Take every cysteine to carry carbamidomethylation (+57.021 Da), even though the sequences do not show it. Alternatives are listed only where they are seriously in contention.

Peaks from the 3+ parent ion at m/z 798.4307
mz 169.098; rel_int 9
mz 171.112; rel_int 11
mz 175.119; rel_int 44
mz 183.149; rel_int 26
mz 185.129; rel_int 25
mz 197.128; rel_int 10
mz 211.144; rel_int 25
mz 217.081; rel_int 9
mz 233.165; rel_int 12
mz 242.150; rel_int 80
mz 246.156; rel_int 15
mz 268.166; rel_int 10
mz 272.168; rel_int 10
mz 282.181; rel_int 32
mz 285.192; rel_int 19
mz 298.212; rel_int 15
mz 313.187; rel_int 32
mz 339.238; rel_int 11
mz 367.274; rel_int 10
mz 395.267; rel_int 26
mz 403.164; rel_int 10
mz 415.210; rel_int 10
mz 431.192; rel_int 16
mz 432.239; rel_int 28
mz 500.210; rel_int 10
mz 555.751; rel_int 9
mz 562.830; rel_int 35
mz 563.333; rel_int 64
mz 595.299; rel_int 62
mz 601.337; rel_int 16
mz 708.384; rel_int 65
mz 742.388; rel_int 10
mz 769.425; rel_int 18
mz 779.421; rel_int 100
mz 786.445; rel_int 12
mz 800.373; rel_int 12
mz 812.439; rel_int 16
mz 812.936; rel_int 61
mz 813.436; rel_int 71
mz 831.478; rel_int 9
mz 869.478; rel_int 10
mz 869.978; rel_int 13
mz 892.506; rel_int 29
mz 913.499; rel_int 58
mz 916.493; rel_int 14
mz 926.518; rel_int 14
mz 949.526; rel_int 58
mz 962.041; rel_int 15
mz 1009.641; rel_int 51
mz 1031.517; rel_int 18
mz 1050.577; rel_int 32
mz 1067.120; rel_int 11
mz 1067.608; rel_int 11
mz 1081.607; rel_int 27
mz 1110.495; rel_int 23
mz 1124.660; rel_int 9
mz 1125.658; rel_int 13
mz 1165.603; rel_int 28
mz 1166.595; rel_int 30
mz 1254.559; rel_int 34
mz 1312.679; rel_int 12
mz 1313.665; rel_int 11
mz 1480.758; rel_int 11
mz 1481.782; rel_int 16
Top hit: AGLAPLKDFPAFDTGLALYWAR
Confidence: almost certain
Next best: none
Chemical formula: C115H169N27O29
Matched intensity: 55%
Backbone bonds with an ion: 14 of 21
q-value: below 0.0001
Labelled peaks:
AP internal: 169.098
GL internal: 171.112
y1: 175.119
PL-CO internal: 183.149
LA internal: 185.129
PL internal: 211.144
DT internal: 217.081
b3: 242.150
y2: 246.156
LAP internal: 282.181
a4: 285.192
LAL internal: 298.212
b4: 313.187
PLK internal: 339.238
LAPL internal: 395.267
y3-NH3: 415.210
DFPA internal: 431.192
y3: 432.239
y4: 595.299
PLKDF internal: 601.337
y5: 708.384
b15-H2O^2: 742.388
y6: 779.421
y7: 892.506
y8: 949.526
y9: 1050.577
b11: 1081.607
y10: 1165.603
y11: 1312.679
y13: 1480.758

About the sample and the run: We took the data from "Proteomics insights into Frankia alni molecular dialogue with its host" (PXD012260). Sampled organism(s): Frankia alni ACN14a. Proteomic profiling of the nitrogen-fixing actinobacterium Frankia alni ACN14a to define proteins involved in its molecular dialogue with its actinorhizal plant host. Sample details: strain: ACN14a. Proteins were cut into peptides with trypsin. Instrument of acquisition: Q Exactive.